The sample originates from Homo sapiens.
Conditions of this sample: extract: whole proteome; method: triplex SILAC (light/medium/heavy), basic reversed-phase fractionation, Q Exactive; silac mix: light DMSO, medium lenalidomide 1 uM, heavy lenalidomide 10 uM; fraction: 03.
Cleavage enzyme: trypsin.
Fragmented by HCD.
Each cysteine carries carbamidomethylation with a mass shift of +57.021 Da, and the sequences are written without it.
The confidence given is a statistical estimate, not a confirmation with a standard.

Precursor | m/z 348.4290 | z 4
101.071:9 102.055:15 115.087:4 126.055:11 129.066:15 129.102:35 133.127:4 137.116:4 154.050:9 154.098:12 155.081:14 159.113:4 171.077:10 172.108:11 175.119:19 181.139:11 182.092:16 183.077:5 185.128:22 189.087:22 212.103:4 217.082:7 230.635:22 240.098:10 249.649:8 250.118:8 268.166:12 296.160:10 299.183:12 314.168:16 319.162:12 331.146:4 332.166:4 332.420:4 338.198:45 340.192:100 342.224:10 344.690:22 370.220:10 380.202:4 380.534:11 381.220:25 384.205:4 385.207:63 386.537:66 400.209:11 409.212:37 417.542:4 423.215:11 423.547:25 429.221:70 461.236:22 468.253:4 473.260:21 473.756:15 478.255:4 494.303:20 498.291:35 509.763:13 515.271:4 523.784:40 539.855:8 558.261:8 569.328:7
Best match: SEQTKEIDRER (prob. 99%)
Modified residues: none; Elemental formula: C55H95N19O23; Precursor error: +1.5 ppm; Bonds covered: 7 of 10; Protein match: Transcription elongation regulator 1 (TCERG1, O14776); Position in protein: 881-891; Taxon: Homo sapiens; Measured neutral mass: 1389.687 Da; Stretches of unproven order: S1-E2, I7-D8, R9-E10
Peaks accounted for: 175.119 is y1, 230.635 is y3 2+, 344.690 is y5 2+, 409.212 is y6 2+, 473.260 is y7 2+, 523.784 is y8 2+, 217.082 is b2, 558.261 is y4-NH3, 400.209 is y6-H2O 2+, 515.271 is y8-NH3 2+, 189.087 is a2, 101.071 is immonium Q, 102.055 is immonium E